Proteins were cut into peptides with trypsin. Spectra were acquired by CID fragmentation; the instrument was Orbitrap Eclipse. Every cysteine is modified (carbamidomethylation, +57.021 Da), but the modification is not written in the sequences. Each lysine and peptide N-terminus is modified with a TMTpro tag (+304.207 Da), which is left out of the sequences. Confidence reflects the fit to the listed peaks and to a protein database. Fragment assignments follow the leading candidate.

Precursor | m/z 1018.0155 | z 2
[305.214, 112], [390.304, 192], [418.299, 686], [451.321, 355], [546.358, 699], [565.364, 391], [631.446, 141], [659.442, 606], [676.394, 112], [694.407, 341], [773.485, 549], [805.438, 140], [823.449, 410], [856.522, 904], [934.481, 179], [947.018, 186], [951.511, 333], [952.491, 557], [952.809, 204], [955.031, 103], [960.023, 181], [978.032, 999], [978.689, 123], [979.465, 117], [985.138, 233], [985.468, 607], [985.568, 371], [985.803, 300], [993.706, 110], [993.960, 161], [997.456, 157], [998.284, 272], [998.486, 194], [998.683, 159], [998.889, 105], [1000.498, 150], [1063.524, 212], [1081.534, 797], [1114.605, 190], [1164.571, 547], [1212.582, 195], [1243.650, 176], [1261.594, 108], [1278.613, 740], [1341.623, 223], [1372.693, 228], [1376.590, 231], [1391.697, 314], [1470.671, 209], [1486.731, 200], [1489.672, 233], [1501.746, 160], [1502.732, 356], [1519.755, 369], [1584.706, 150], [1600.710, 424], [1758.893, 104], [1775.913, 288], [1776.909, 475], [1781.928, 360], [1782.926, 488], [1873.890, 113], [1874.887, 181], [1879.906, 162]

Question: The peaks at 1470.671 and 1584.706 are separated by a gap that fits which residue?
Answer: The gap is 114.035, which matches asparagine (N), residue mass 114.043.

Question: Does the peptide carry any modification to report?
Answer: Yes, this peptide carries phosphorylation on T5.

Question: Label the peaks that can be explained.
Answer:
451.321 y1
565.364 y2
694.407 y3
823.449 y4
952.491 y5
1081.534 y6
1376.590 y8
1489.672 y9
418.299 b1
546.358 b2
659.442 b3
773.485 b4
1212.582 b7
1341.623 b8
1470.671 b9
1584.706 b10
676.394 y3-H2O
805.438 y4-H2O
934.481 y5-H2O
1063.524 y6-H2O
1164.571 y7-H3PO4
1278.613 y8-H3PO4
1391.697 y9-H3PO4
1519.755 y10-H3PO4
1600.710 y10-NH3
856.522 b5-H3PO4
985.568 b6-H3PO4
1114.605 b7-H3PO4
1243.650 b8-H3PO4
1372.693 b9-H3PO4
1486.731 b10-H3PO4
390.304 a1
631.446 a3
305.214 cleaved tag

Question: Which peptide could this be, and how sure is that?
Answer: IQINT[+79.9663]EEEENK, 99%

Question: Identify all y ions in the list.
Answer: y1, y2, y3, y4, y5, y6, y8 and y9.

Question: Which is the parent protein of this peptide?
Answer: Mediator of RNA polymerase II transcription subunit 10, putative (PF3D7_0707600, Q8IC13), residues 13 to 23.